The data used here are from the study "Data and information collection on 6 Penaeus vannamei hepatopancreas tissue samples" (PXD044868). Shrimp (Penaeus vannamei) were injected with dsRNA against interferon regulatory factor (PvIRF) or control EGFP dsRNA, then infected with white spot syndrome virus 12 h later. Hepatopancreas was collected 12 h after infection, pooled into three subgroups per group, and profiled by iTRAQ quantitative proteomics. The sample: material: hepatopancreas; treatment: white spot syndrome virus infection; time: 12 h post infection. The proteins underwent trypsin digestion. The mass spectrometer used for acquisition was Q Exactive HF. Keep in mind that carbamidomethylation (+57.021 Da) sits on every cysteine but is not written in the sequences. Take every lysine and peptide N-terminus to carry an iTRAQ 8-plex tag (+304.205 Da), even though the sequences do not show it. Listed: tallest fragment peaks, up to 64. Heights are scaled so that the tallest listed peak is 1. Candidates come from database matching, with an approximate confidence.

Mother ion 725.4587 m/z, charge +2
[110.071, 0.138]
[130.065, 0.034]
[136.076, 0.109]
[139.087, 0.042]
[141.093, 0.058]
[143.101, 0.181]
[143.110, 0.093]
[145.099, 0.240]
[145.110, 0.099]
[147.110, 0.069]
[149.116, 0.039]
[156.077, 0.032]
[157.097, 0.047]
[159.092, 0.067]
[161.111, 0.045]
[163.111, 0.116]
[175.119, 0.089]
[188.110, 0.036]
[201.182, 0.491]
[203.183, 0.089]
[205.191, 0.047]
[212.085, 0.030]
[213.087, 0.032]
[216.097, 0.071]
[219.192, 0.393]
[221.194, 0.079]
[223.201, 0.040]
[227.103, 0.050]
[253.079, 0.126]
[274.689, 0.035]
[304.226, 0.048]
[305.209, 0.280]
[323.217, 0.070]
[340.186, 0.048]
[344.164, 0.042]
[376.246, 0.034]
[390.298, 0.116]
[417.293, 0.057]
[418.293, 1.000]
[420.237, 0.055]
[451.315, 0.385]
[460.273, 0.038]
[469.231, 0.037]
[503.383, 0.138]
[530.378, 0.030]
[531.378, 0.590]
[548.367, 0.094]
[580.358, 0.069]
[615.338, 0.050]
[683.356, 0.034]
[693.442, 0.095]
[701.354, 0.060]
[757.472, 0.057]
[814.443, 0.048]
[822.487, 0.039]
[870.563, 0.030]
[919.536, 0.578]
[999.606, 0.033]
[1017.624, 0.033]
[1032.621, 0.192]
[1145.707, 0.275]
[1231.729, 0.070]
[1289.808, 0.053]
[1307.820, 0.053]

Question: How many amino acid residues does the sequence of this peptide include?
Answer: Residue count: 7.

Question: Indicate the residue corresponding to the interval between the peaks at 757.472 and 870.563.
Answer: Taking the difference yields 113.091, in agreement with leucine or isoleucine (L/I), residue mass 113.084.

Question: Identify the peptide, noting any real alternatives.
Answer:
- LLPELEK, probability 95%

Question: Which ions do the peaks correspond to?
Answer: 418.293 is b1, 531.378 is b2, 919.536 is y5, 451.315 is y1, 305.209 is whole tag, 1032.621 is y6, 503.383 is a2, 390.298 is a1, 693.442 is y3, 580.358 is y2, 757.472 is b4, 227.103 is internal PE, 340.186 is internal LPE, 822.487 is y4, 460.273 is y5++, 469.231 is internal PELE, 999.606 is b6, 870.563 is b5

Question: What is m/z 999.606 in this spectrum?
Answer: mz=999.606; ion=b6; description=the first 6 residues (LLPELE), charge 1+